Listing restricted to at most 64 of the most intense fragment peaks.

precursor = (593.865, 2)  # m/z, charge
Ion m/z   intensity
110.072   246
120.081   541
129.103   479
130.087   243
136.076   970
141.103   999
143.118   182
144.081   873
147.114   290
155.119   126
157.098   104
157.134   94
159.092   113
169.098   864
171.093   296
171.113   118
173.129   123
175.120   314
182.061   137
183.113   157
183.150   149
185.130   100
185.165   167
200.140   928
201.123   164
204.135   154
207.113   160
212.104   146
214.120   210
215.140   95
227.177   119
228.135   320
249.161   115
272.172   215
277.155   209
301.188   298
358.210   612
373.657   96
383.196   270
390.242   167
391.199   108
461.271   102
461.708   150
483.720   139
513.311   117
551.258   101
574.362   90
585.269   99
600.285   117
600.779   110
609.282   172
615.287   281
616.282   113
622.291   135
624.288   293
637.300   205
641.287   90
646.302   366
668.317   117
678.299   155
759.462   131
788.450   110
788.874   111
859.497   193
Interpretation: NIYLILVPNK (confidence 90%)
Elemental formula: C57H95N13O14 | Theoretical neutral mass: 1185.7121 Da | Backbone bonds with an ion: 4 of 9 | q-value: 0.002
Peak labels: 129.103 [y1-H2O], 130.087 [y1-NH3], 136.076 [immonium Y], 147.114 [y1], 200.140 [a2], 228.135 [b2], 358.210 [y3], 391.199 [b3]

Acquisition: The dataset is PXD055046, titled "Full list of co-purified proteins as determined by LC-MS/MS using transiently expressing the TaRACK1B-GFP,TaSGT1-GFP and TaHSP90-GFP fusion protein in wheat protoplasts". The sample derives from Triticum aestivum. GFP-tagged wheat proteins TaRACK1B, TaSGT1 and TaHSP90 were transiently expressed in wheat protoplasts and immunoprecipitated to identify their co-purifying interacting proteins by LC-MS/MS. Each run holds the pull-down of one bait protein. Conditions of this sample: material: protoplasts; genotype: transient expression of TaSGT1-GFP; treatment: bait TaSGT1-GFP; time: 16 h after transfection; extract: immunoprecipitation eluate. The peptides come from proteins digested with trypsin. Note that fragmentation was by HCD.